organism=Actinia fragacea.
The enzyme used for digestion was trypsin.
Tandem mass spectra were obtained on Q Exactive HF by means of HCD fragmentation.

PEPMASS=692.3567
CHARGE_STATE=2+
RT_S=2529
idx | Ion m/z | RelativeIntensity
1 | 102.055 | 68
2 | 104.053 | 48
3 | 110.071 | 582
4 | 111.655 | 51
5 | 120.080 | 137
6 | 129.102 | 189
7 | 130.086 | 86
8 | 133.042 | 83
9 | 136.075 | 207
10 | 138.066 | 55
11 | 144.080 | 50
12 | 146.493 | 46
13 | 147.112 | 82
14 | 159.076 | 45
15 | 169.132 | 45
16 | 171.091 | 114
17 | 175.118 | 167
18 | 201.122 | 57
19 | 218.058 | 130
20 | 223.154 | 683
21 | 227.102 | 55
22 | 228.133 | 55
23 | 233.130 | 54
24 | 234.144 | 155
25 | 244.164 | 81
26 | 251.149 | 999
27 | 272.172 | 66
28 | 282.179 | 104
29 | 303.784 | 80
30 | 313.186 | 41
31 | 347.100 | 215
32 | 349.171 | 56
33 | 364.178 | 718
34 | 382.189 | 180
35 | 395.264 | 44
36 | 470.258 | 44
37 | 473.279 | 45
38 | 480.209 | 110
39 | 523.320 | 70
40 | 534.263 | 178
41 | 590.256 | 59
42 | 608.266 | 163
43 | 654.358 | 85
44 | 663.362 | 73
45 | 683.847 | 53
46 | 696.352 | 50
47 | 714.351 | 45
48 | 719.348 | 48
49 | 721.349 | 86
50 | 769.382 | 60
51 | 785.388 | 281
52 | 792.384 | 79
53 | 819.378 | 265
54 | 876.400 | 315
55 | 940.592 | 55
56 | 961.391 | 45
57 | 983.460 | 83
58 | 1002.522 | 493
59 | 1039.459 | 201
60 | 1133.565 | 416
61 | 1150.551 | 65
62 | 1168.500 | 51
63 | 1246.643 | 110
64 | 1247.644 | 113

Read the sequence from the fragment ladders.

Precursor: m/z 692.3567; charge: 2+; neutral mass: 1382.699 Da.

y series, reading in from the C-terminus, initial value water plus a proton (19.018):
y1 147.112: +128.094 = K
y2 234.144: +87.032 = S
y3 349.171: +115.027 = D
y4 480.209: +131.038 = M
y5 608.266: +128.057 = Q
y6 721.349: +113.083 = L/I
y7 792.384: +71.035 = A
y9 1002.522: +210.138 = perhaps L/I + P (order unknown)
y10 1133.565: +131.043 = M
y11 1246.643: +113.078 = L/I
Last y ion to whole peptide (MH+): 137.06 = H

b series (read from the N-terminus; start 1.007, a proton):
b2 251.149: +250.142 = perhaps H + L/I (order unknown)
b3 382.189: +131.040 = M
b ion 663.362: +281.173 = a stretch that the mass alone does not identify

That gives HLM<210.138>ALQMDSK; these steps do not settle the rest. L is written for L/I.

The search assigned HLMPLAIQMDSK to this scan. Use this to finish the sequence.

PL weighs 210.137, for the gap of 210.138.
Calculated mass 1382.705 Da; observed 1382.699 Da.

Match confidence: firm, 99%
Matched peaks: 104.053 imm. M, 110.071 imm. H, 129.102 y1-H2O, 130.086 y1-NH3, 147.112 y1, 223.154 a2, 234.144 y2, 251.149 b2, 282.179 int PLA, 313.186 int AIQ, 349.171 y3, 364.178 b3-H2O, 382.189 b3, 395.264 int PLAI, 480.209 y4, 523.320 int PLAIQ, 590.256 y5-H2O, 608.266 y5, 654.358 int PLAIQM, 663.362 b6, 683.847 parent-NH3++, 721.349 y6, 792.384 y7, 1002.522 y9, 1133.565 y10, 1246.643 y11, 1247.644 y11 13C